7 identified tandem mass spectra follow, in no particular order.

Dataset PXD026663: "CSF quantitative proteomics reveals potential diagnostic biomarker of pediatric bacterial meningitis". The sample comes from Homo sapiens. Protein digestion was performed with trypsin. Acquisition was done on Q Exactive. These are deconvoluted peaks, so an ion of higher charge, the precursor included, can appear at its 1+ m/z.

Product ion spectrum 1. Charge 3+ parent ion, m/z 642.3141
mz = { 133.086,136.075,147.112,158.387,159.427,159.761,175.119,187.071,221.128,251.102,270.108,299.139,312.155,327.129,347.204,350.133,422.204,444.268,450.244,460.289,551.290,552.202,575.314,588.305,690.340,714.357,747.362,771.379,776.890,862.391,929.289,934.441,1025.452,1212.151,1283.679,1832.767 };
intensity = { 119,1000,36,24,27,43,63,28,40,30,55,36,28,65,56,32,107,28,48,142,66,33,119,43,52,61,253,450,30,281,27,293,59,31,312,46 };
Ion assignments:
m/z 175.119: y1
m/z 347.204: y3
m/z 460.289: y4
m/z 575.314: y5
m/z 690.340: y6
m/z 747.362: y7
m/z 862.391: y8
m/z 1025.452: y9
m/z 422.204: b5-H2O
m/z 270.108: internal-PGD
m/z 327.129: internal-GPGD
m/z 136.075: immonium Y
Best match: IGPGDVLTFYDGDDLTAR
How sure: fairly confident, 90%

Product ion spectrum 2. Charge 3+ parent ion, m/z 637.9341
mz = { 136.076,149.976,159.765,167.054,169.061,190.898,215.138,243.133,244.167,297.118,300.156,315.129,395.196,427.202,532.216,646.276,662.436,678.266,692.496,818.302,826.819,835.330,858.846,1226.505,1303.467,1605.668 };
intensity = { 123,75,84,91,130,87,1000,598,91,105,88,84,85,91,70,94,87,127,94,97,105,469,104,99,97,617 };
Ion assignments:
m/z 427.202: y7++
m/z 1226.505: y10
m/z 678.266: y11++
m/z 835.330: y14++
m/z 243.133: b2
m/z 300.156: b3
m/z 395.196: y7-CH4SO++
m/z 646.276: y11-CH4SO++
m/z 1605.668: y14-CH4SO
m/z 826.819: y14-NH3++
m/z 215.138: a2
m/z 297.118: internal-EGQ-H2O
m/z 315.129: internal-EGQ
Best match: LEGQEEEEDNRDSSM[Oxidation]K
How sure: fairly confident, 90%

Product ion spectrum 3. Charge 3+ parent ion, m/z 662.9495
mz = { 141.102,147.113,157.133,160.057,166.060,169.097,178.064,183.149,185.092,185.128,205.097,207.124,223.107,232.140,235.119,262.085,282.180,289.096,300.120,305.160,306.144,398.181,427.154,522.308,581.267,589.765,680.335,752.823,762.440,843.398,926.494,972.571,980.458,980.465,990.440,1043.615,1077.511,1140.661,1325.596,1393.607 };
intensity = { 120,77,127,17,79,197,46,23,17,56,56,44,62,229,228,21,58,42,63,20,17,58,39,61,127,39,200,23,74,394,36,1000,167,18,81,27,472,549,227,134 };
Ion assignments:
m/z 232.140: y2
m/z 581.267: y5
m/z 680.335: y6
m/z 843.398: y7
m/z 980.458: y8
m/z 1077.511: y9
m/z 1393.607: y13
m/z 205.097: b2
m/z 306.144: b3
m/z 752.823: y14-NH3++
m/z 398.181: internal-PHY
Best match: FGTC[Carbamidomethyl]QGSGDPHYVSFDGR
How sure: confident, 99%

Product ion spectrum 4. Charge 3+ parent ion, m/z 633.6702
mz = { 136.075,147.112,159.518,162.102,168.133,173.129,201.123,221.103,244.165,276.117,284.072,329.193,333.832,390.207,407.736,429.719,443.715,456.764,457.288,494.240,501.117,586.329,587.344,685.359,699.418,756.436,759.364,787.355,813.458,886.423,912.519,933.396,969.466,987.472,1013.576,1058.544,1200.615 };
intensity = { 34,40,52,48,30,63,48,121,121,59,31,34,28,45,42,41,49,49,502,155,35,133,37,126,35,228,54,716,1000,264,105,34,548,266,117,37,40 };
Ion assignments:
m/z 147.112: y1
m/z 457.288: y4
m/z 586.329: y5
m/z 699.418: y6
m/z 756.436: y7
m/z 813.458: y8
m/z 912.519: y9
m/z 456.764: y9++
m/z 1013.576: y10
m/z 787.355: b7
m/z 886.423: b8
m/z 443.715: b8++
m/z 987.472: b9
m/z 494.240: b9++
m/z 969.466: b9-H2O
m/z 759.364: a7
m/z 173.129: internal-VT-CO
m/z 201.123: internal-VT
Best match: VRGEESEVTVGGLEPGRK
How sure: confident, 99%

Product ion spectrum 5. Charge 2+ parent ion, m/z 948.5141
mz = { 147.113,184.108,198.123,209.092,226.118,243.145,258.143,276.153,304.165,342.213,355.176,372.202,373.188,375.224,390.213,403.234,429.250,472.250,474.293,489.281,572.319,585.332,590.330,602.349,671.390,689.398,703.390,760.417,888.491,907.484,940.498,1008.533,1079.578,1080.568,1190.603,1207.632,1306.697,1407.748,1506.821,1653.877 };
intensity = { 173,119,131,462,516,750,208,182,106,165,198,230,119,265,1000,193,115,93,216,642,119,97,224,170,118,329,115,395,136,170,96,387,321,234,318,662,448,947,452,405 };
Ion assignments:
m/z 147.113: y1
m/z 276.153: y2
m/z 375.224: y3
m/z 474.293: y4
m/z 602.349: y5
m/z 703.390: y6
m/z 760.417: y7
m/z 907.484: y8
m/z 1008.533: y9
m/z 1079.578: y10
m/z 1207.632: y11
m/z 1306.697: y12
m/z 1407.748: y13
m/z 1506.821: y14
m/z 1653.877: y15
m/z 243.145: b2
m/z 390.213: b3
m/z 489.281: b4
m/z 590.330: b5
m/z 689.398: b6
m/z 888.491: b8
m/z 258.143: y2-H2O
m/z 585.332: y5-NH3
m/z 1190.603: y11-NH3
m/z 226.118: b2-NH3
m/z 372.202: b3-H2O
m/z 373.188: b3-NH3
m/z 472.250: b4-NH3
m/z 572.319: b5-H2O
m/z 671.390: b6-H2O
Best match: NKFVTVQATFGTQVVEK
How sure: confident, 99%

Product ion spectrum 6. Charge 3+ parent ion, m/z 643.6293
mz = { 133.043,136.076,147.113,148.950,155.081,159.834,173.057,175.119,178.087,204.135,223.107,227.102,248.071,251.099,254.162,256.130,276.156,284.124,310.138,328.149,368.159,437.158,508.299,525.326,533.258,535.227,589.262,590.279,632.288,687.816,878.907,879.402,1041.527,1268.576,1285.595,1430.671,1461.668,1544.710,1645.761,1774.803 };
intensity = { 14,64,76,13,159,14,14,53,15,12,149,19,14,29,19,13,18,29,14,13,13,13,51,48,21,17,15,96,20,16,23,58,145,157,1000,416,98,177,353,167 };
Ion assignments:
m/z 147.113: y1
m/z 533.258: y5
m/z 590.279: y6
m/z 589.262: y12++
m/z 1430.671: y14
m/z 1544.710: y15
m/z 1645.761: y16
m/z 1774.803: y17
m/z 155.081: b2
m/z 284.124: b3
m/z 878.907: y17-H2O++
m/z 256.130: a3
m/z 227.102: internal-PE
m/z 248.071: internal-SC[Carbamidomethyl]
m/z 254.162: internal-PR
m/z 310.138: internal-PET-H2O
m/z 328.149: internal-PET
m/z 133.043: immonium C(cam)
Best match: GPETNPRPGSC[Carbamidomethyl]SVGPSSDK
How sure: fairly confident, 90%

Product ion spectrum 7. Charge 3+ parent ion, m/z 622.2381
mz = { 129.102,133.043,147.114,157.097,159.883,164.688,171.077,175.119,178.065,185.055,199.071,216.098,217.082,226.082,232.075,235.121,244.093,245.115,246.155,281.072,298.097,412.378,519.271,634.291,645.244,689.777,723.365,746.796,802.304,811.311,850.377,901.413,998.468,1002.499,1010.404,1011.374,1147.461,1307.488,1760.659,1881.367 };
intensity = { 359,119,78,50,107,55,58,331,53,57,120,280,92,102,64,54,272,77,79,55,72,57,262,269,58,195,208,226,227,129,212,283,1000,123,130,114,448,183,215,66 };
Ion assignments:
m/z 175.119: y1
m/z 246.155: y2
m/z 519.271: y4
m/z 634.291: y5
m/z 850.377: y7
m/z 1010.404: y8
m/z 1147.461: y9
m/z 1307.488: y10
m/z 689.777: y11++
m/z 746.796: y12++
m/z 811.311: y13++
m/z 244.093: b2
m/z 645.244: y10-H2O++
m/z 802.304: y13-H2O++
m/z 226.082: b2-H2O
m/z 216.098: a2
m/z 199.071: internal-SE-H2O
m/z 217.082: internal-SE
m/z 232.075: internal-AC[Carbamidomethyl]
m/z 298.097: internal-C[Carbamidomethyl]H
m/z 133.043: immonium C(cam)
Best match: NEENAC[Carbamidomethyl]HC[Carbamidomethyl]SEDC[Carbamidomethyl]LAR
How sure: confident, 99%